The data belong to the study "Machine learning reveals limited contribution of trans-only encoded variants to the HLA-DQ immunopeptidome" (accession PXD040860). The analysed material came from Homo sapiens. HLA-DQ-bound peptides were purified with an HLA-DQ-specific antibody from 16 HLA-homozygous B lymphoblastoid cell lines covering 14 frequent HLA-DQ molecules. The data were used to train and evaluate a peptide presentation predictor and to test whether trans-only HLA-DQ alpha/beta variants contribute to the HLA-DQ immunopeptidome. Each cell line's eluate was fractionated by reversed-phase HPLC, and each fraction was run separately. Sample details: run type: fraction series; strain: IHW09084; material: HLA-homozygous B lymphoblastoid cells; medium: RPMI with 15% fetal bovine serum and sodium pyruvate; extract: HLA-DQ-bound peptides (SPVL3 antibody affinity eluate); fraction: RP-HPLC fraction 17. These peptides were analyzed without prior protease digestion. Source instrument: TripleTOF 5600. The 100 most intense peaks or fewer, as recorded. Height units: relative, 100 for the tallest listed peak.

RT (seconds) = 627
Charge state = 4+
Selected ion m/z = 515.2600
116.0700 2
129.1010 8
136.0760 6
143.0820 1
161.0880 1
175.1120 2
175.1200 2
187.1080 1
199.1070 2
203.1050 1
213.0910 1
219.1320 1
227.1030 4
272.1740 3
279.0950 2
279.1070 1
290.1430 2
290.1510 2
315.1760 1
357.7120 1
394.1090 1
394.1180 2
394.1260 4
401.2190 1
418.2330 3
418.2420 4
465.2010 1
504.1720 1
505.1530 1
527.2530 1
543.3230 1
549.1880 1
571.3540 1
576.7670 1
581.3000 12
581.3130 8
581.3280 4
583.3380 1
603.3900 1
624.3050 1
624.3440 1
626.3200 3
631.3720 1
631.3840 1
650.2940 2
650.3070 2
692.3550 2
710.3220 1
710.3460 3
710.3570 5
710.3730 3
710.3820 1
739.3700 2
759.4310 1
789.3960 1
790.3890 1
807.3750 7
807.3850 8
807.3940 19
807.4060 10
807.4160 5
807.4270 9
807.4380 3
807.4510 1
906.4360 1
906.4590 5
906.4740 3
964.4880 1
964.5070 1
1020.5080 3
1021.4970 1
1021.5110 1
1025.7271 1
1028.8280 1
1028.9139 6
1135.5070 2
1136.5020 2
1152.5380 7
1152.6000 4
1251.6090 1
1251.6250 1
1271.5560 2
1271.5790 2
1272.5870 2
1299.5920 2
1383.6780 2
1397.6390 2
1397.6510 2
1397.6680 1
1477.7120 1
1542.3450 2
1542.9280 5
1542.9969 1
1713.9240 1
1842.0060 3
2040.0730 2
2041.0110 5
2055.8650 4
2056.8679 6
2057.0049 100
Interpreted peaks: 175.1200 y1 +R | 290.1430 y2 +D | 418.2420 y3 +K | 581.3000 y4 +Y | 710.3460 y5 +E | 807.3940 y6 +P | 906.4740 y7 +V | 1021.4970 y8 +D | 1136.5020 y9 +D | 1299.5920 y10 +Y | 650.2940 y10 2+ | 807.3750 y13 2+ +SVQ | 631.3720 b6 | 759.4310 b7 +Q | 1152.5380 b10 +YDD | 1251.6250 b11 +V | 626.3200 b11 2+ | 1477.7120 b13 +PE | 739.3700 b13 2+ | 401.2190 y3-NH3 | 789.3960 y6-H2O | 1020.5080 b9-NH3 | 1135.5070 b10-NH3 | 394.1260 YDD internal | 136.0760 Imm-Y | 1021.5110 b9-NH3 M+1
Likeliest peptide: STKKSVQYDDVPEYKDR (99%)
Chemical formula: C89H140N24O32
Theoretical neutral mass: 2057.0065 Da
Error: +2.1 ppm
Matched intensity: 25%
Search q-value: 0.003
Protein match: CD166 antigen (ALCAM, Q13740)
Neutral mass: 2057.011 Da